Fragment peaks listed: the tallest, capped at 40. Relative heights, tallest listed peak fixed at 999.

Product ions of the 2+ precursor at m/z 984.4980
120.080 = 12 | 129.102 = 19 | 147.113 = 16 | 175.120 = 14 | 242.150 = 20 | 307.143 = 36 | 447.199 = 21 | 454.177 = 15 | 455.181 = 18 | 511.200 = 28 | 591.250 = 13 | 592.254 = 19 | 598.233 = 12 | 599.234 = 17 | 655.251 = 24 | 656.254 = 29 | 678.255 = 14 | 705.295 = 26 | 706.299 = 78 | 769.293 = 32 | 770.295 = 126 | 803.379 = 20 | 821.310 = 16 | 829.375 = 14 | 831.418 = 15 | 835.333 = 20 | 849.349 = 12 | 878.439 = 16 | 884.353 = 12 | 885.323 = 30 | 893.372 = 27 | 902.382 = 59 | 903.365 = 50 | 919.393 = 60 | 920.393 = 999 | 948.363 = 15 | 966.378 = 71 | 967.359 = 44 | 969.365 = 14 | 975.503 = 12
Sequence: no reliable match
Measured neutral mass: 1966.981 Da

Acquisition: The analysed material came from Homo sapiens. Sample details: material: integrin adhesion complexes from keratinocytes; time: 72 h culture; extract: DTBP-crosslinked integrin adhesion complex isolation, in-gel trypsin digestion. Proteolytic enzyme: trypsin. Run on Q Exactive HF.